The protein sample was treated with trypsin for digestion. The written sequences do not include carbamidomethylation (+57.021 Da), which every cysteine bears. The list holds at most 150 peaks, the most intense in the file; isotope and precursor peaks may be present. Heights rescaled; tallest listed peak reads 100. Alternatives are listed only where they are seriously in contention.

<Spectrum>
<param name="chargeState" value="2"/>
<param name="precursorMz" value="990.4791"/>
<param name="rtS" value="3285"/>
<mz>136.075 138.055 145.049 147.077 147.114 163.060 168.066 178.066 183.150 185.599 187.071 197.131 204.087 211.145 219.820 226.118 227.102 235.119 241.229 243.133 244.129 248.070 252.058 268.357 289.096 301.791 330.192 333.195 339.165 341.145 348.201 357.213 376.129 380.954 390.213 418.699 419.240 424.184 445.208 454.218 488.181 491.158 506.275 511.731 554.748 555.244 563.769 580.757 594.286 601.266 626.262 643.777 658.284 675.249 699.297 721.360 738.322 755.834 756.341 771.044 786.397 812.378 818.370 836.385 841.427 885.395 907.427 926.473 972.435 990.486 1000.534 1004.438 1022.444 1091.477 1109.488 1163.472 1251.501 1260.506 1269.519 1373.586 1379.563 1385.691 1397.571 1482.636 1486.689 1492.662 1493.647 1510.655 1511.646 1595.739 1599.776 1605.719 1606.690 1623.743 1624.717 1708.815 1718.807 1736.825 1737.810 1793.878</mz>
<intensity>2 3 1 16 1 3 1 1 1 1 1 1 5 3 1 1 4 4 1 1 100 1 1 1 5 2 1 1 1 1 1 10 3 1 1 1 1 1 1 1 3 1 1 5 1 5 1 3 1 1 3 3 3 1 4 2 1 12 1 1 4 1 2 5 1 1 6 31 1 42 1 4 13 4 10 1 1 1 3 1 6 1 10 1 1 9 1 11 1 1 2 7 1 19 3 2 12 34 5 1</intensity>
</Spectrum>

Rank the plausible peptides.
HPLASTNDADSCQLIIPQ (high)

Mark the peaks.
244.129	y2
1736.825	b16
1623.743	b15
147.077	y1
1022.444	b10
755.834	b14++
1718.807	b16-H2O
1510.655	b14
357.213	y3
1397.571	b13
1109.488	b11
1492.662	b14-H2O
1605.719	b15-H2O
1379.563	b13-H2O
907.427	b9
511.731	b10++
836.385	b8
289.096	internal-CQ
555.244	b11++
227.102	y2-NH3
699.297	b13++
235.119	b2
1091.477	b11-H2O
1004.438	b10-H2O
1269.519	b12
626.262	b12-H2O++
376.129	internal-SCQ
211.145	internal-PL
721.360	b7
818.370	b8-H2O
330.192	b3-H2O
248.070	internal-SC
419.240	b4
812.378	b15++
454.218	b9++
1251.501	b12-H2O
491.158	internal-DSCQ
1595.739	a15
756.341	b14++ isotope
506.275	b5
1511.646	b14 isotope
226.118	y2-H2O
183.150	internal-PL-CO
348.201	b3
445.208	b9-H2O++
187.071	internal-DA

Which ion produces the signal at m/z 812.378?
That's b15++ at m/z 812.378, in other words the first 15 residues (HPLASTNDADSCQLI), charge 2+.

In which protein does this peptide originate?
Rab GDP dissociation inhibitor (SMACR_01701, A0A8S9A132), residues 326 to 343.